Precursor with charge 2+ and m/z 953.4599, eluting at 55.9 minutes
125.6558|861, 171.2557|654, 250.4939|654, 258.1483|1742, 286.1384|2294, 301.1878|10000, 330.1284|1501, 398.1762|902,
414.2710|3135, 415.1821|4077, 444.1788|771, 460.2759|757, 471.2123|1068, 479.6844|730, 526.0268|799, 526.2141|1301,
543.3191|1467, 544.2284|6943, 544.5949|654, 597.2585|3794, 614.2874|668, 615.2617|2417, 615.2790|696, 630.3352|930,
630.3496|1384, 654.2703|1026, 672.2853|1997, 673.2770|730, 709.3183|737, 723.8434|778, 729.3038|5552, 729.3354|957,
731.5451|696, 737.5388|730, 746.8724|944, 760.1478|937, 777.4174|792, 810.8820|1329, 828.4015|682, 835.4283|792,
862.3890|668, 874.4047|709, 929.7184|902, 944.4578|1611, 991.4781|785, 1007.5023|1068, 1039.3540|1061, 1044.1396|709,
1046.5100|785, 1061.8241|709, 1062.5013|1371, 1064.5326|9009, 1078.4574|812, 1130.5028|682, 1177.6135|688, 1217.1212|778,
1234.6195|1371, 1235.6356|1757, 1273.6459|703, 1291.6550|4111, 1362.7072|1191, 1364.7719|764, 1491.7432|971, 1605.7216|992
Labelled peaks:
y3 +PGK: 301.19
y4 +L: 414.27
y5 +E: 543.32
y6 +S: 630.35
y7 +F: 777.42
y9 +TE: 1007.50
y10 +G: 1064.53
y11 +L: 1177.61
y12 +G: 1234.62
y13 +G: 1291.66
y14 +A: 1362.71
y15 +E: 1491.74
y16^2 +E: 810.88
b2 +[Carbamidomethyl]-DL: 286.14
b3 +E: 415.18
b4 +E: 544.23
b5 +A: 615.26
b6 +G: 672.29
b7 +G: 729.30
b15: 1605.72
y10-H2O: 1046.51
y13-H2O: 1273.65
b4-H2O: 526.21
b5-H2O: 597.26
b6-H2O: 654.27
a2: 258.15
p-H2O^2: 944.46
internal EEA: 330.13
Matches:
- [Carbamidomethyl]-DLEEAGGLGTEFSELPGK, 70%
Neutral mass: 1904.905 Da

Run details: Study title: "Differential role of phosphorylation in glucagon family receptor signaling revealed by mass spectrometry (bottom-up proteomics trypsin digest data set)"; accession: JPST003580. The biological material was derived from Homo sapiens. Sample conditions: strain: FreeStyle 293-F; material: cells; treatment: glucagon (1-29); dose: 1 µM; time: 10 min. Digested with trypsin.